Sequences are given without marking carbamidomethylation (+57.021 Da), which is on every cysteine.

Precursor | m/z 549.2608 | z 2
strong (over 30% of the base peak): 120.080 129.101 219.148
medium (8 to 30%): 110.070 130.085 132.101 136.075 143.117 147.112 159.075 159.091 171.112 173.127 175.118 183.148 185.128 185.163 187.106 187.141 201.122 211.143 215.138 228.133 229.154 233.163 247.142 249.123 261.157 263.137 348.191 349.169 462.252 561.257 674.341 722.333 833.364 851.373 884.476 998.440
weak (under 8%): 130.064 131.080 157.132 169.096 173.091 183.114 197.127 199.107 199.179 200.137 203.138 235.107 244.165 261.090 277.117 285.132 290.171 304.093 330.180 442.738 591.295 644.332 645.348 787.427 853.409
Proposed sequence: VFEMELSDK - 99%
PTMs: none; Molecular formula: C48H76N10O17S; Calculated mass: 1096.5111 Da; Mass error: -3.7 ppm; Intensity explained: 39%; Bond coverage: 7 of 8; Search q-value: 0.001; Measured neutral mass: 1096.507 Da; Specificity: one end was not made by the enzyme; Residues whose order the peaks leave open: S7-D8
What each peak is:
y(1)	147.112
y(3)	349.169
y(4)	462.252
y(5)	591.295
y(6)	722.333
y(7)	851.373
y(8)	998.440
b(2)	247.142
y(1)-H2O	129.101
y(1)-NH3	130.085
y(7)-H2O	833.364
a(2)	219.148
a(3)	348.191
imm. F	120.080

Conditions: The sample: organism: human gut metagenome; material: feces (ex vivo cultured gut microbiota). The digestion used trypsin. Measured on Orbitrap Exploris 480 (HCD).